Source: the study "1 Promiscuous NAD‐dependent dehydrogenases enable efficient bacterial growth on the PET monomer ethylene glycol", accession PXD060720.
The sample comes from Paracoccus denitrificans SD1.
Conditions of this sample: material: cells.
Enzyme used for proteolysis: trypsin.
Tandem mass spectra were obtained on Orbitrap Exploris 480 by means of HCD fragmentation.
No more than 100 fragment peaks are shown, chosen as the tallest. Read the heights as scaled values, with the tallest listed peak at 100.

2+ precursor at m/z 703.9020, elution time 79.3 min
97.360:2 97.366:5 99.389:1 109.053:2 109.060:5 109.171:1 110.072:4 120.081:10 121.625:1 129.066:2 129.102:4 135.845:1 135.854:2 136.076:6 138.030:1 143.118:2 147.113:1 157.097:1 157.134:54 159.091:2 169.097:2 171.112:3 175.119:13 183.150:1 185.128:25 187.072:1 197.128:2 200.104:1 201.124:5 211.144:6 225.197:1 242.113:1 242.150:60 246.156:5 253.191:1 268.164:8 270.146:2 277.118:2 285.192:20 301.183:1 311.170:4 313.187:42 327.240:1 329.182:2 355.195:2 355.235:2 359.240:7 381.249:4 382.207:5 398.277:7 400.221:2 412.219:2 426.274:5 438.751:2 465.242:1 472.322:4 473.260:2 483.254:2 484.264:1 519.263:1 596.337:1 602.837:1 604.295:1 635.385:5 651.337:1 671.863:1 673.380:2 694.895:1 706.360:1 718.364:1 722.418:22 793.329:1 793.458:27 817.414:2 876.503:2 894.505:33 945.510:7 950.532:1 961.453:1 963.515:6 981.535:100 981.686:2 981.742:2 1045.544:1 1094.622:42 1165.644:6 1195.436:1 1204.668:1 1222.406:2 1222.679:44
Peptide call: AIGALSTASYLLAR (99%)
Monoisotopic mass: 1405.7929 Da | Mass error: -2.5 ppm | Explained intensity: 79% | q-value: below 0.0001 | From protein: Transcriptional regulator, AraC family with amidase-like domain (Pden_4893, A1BBQ9) | Organism: Paracoccus denitrificans | Observed mass: 1405.789 Da | Order taken from the database: A1-I2
Fragment annotation:
129.066 int(GA)
136.076 imm(Y)
143.118 int(IG-CO)
157.134 a2
171.112 int(IG)
175.119 y1
185.128 b2
201.124 int(LS)
242.150 b3
246.156 y2
285.192 a4
313.187 b4
329.182 int(GALS)
355.235 int(IGAL)
359.240 y3
398.277 a5
426.274 b5
438.751 y8-H2O^2+
472.322 y4
596.337 b7-H2O
602.837 y12-H2O^2+
635.385 y5
694.895 p-H2O^2+
722.418 y6
793.458 y7
894.505 y8
981.535 y9
1094.622 y10
1204.668 y12-H2O
1222.679 y12